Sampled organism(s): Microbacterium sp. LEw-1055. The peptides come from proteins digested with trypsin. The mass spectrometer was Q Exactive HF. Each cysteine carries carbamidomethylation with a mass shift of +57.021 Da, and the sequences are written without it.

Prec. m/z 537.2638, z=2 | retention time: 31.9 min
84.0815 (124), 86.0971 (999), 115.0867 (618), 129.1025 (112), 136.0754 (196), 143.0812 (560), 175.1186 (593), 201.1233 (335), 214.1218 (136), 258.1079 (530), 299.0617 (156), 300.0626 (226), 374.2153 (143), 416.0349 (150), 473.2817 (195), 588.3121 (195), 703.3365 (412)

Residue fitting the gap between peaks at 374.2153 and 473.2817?
The gap comes to 99.0664. The residue that fits is valine (V), residue mass 99.0684.

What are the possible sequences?
AADLDDVAQR, 99%

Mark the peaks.
175.1186 y1
374.2153 y3
473.2817 y4
588.3121 y5
703.3365 y6
143.0812 b2
258.1079 b3
115.0867 a2
86.0971 imm(L/I)

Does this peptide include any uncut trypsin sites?
Zero missed sites.

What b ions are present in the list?
b2 and b3.

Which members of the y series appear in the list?
y1, y3, y4, y5 and y6.

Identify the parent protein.
Phosphoenolpyruvate-protein phosphotransferase (ptsP, A0A2T7WYG7, Microbacterium testaceum), residues 122 to 131; the same sequence is also encoded elsewhere (other genes: 3).